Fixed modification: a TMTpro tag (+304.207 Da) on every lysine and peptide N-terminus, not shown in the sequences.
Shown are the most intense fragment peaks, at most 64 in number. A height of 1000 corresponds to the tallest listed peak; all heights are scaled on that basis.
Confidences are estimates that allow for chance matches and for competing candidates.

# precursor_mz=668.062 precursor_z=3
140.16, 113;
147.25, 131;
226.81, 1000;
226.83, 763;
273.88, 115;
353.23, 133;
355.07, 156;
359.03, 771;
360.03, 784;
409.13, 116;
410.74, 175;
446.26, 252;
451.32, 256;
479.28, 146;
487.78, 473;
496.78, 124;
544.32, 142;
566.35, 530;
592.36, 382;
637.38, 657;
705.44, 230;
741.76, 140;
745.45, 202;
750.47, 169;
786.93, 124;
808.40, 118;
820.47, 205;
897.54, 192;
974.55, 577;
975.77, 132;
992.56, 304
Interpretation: SSILDATIFLADK 99%
PTMs: only the fixed ones
Formula: C79[13C]14H154N16[15N]4O27
Cleavages seen: 10 of 12
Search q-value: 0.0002
Neutral mass: 2001.164 Da
Residues the ladder does not order: S1-S2, A6-T7
Explained peaks: 451.32 (y1), 479.28 (b2), 566.35 (y2), 592.36 (b3), 637.38 (y3), 705.44 (b4), 750.47 (y4), 820.47 (b5), 897.54 (y5), 974.55 (b7-H2O), 992.56 (b7)

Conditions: Enzyme used for proteolysis: trypsin. Instrument: Orbitrap Fusion Lumos.